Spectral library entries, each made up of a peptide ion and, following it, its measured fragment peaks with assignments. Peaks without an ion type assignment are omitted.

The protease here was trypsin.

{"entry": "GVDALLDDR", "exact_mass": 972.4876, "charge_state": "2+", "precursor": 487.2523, "masses": [72.081,86.096,88.039,129.102,157.097,157.109,159.077,175.119,187.071,272.123,290.146,300.155,315.166,343.161,405.174,518.256,631.341,702.377,817.408], "heights": [0.360,1.000,0.018,0.725,0.182,0.018,0.040,0.165,0.024,0.118,0.202,0.023,0.019,0.022,0.061,0.113,0.084,0.073,0.087], "label": ["Imm-V","Imm-L/I","Imm-D","a2","b2","y1-H2O","DA-CO internal","y1","DA internal","b3","y2","DAL internal","a4","b4","y3","y4","y5","y6","y7"]}
Probability correct: 99%

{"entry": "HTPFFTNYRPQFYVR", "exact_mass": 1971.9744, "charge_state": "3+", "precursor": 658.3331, "masses": [136.076,158.092,175.119,181.097,199.108,211.119,217.133,221.104,226.120,239.114,245.129,257.160,274.188,284.146,346.178,373.186,392.197,420.228,584.317,792.406,809.432,819.409,867.946,948.502,1111.582,1225.613,1326.658,1473.731], "heights": [0.104,0.013,0.387,0.050,0.010,0.312,0.195,0.025,0.012,1.000,0.134,0.026,0.018,0.011,0.017,0.015,0.074,0.020,0.021,0.026,0.274,0.029,0.223,0.027,0.025,0.060,0.058,0.078], "label": ["Imm-Y","y1-NH3","y1","TP-H2O internal","TP internal","a2","PF-CO internal","b2-H2O","PQ internal","b2","PF internal","y2-NH3","y2","y4-NH3 2+","TPF internal","PQF internal","PFF internal","y3-NH3","y4","y6-NH3","y6","y12 2+","y13 2+","y7-NH3","y8-NH3","y9-NH3","y10-NH3","y11-NH3"]}
Probability correct: 99%

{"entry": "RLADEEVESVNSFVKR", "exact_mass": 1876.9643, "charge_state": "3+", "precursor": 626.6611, "masses": [175.119,201.123,229.117,456.255,585.300,636.382,686.344,714.341,733.401,750.426,813.404,936.520,942.455,1011.470,1029.479,1065.564], "heights": [0.424,0.056,0.068,0.132,0.123,0.271,0.109,1.000,0.099,0.700,0.407,0.328,0.136,0.103,0.299,0.106], "label": ["y1","EV-CO internal","EV internal","b4","b5","y5","a6","b6","y6-NH3","y6","b7","y8","b8","b9-H2O","b9","y9"]}
Probability correct: 99%